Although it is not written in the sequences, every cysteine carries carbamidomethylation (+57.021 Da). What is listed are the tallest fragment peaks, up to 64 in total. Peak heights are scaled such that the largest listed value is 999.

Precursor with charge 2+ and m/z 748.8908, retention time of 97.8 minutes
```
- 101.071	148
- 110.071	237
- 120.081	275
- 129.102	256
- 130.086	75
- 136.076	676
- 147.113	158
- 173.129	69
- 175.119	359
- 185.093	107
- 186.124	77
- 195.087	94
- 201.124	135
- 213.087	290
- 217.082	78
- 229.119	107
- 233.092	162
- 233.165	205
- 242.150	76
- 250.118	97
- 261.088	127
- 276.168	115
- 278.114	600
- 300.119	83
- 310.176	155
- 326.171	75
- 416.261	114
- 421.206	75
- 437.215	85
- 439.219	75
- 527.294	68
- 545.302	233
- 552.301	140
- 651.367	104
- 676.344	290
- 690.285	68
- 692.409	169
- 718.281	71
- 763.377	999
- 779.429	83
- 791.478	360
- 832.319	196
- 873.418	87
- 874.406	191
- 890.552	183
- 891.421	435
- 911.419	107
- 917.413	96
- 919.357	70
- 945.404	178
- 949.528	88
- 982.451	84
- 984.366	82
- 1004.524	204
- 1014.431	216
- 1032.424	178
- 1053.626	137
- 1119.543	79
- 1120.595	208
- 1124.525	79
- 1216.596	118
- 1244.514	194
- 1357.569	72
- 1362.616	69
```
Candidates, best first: {"YNVGNGIQVLEYK": 0.99}
Modified residues: none | Chemical formula: C68H105N17O21 | Monoisotopic mass: 1495.7671 Da | Mass error: -0.0 ppm | Matched intensity: 28% | Order not fixed by the main ion series: Y1-N2, G4-N5, G6-I7
Peak identities: 101.07 immonium Q, 129.10 y1-H2O, 130.09 y1-NH3, 136.08 immonium Y, 147.11 y1, 250.12 a2, 261.09 b2-NH3, 278.11 b2, 310.18 y2, 421.21 y3-H2O, 439.22 y3, 552.30 y4, 651.37 y5, 779.43 y6, 949.53 y8, 1120.60 y10

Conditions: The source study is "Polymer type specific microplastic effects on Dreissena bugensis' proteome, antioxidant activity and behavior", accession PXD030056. Derived from Dreissena rostriformis bugensis. Sample conditions: material: digestive gland. Digested with trypsin. The instrument was Q Exactive HF-X.